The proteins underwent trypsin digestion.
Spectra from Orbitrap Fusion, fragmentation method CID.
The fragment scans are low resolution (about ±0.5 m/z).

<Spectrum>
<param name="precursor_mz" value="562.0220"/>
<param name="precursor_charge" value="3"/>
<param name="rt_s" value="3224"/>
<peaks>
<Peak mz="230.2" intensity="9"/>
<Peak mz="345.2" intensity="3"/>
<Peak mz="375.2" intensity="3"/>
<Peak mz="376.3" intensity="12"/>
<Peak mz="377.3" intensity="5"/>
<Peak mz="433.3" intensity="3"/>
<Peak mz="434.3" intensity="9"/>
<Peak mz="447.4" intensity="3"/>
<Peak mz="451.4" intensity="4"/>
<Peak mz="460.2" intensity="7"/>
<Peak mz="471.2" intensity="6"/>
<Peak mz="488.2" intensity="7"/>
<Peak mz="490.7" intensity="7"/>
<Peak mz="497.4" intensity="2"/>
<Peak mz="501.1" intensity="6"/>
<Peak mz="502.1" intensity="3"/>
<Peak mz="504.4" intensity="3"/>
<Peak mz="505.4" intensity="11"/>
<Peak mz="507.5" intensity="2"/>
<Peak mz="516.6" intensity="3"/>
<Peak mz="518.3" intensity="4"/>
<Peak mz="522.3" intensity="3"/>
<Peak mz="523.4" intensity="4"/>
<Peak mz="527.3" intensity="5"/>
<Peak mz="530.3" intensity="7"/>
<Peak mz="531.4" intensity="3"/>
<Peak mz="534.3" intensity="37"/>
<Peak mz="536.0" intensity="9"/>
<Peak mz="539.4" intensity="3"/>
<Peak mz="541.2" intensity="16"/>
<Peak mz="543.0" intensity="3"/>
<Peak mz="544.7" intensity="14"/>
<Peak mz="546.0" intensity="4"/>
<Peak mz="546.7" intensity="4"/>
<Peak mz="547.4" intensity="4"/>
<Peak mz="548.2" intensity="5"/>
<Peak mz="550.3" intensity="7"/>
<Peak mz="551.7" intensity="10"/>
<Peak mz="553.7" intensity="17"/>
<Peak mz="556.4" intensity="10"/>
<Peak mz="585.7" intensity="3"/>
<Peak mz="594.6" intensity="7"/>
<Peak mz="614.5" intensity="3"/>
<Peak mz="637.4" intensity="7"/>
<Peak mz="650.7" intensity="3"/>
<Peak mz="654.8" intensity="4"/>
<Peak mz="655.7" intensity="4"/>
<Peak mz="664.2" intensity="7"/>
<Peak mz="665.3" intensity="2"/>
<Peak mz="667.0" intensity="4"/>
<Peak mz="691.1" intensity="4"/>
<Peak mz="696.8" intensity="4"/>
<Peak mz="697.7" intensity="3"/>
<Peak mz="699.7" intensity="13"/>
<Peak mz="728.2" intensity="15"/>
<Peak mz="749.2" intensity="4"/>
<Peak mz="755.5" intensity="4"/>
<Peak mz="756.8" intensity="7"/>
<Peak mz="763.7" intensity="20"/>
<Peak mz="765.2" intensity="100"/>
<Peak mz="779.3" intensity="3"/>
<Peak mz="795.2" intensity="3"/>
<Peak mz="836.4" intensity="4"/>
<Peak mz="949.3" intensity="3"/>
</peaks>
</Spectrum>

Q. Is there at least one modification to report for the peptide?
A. Yes, it is modified: a TMT 6/10/11-plex tag on the N-terminus, a TMT 6/10/11-plex tag on K8 and a TMT 6/10/11-plex tag on K9.

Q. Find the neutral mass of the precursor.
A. In daltons, 1683.044, from (m/z − 1.00728) × 3.

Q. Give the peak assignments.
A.
y_1: 376.3
y_7(3+): 434.3
y_8(2+): 699.7
b_3: 497.4
b_6: 765.2
precursor-18(3+): 556.4

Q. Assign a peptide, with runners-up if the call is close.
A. [TMT6plex]-GPLGPNWK[TMT6plex]K[TMT6plex] (confidence 95%)